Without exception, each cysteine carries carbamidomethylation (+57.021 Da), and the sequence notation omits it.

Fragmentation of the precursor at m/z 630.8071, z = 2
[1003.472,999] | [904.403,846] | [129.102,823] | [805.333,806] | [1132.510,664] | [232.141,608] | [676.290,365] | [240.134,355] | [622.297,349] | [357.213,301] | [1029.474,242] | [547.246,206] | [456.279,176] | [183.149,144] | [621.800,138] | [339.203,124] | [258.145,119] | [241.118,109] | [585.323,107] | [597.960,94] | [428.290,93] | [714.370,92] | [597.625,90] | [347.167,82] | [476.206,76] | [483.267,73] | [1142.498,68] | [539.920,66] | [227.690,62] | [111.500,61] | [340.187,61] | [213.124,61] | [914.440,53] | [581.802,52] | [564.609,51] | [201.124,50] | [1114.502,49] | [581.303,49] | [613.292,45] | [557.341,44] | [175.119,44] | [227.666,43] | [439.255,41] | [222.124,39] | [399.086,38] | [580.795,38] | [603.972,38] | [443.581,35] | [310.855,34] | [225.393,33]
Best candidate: KEVVEEAEN[+0.9840]GR
Conf.: almost certain, 99%
Next best: none close
Mods: deamidation on N9 | Backbone bonds with an ion: 10 of 10 | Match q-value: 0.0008 | Source protein: Prothymosin alpha (PTMA, P06454) | Protein's organism: Homo sapiens
Assigned peaks: y1 = 175.119, y2 = 232.141, b2-H2O = 240.134, b2-NH3 = 241.118, b2 = 258.145, b3-H2O = 339.203, b3-NH3 = 340.187, y3 = 347.167, b3 = 357.213, a4 = 428.290, b4-NH3 = 439.255, b4 = 456.279, y4 = 476.206, y5 = 547.246, b5 = 585.323, precursor-H2O^2+ = 621.800, precursor-NH3^2+ = 622.297, y6 = 676.290, b6 = 714.370, y7 = 805.333, y8 = 904.403, b8 = 914.440, y9 = 1003.472, b9 = 1029.474, y10-H2O = 1114.502, y10 = 1132.510

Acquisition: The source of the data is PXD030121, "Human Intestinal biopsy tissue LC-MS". This sample is of Homo sapiens origin. Sample conditions: material: colon biopsy tissue; clinical group: severe ulcerative colitis; treatment: none (no infliximab history). Peptides were produced with trypsin as the protease. Instrument: Orbitrap Exploris 480, HCD.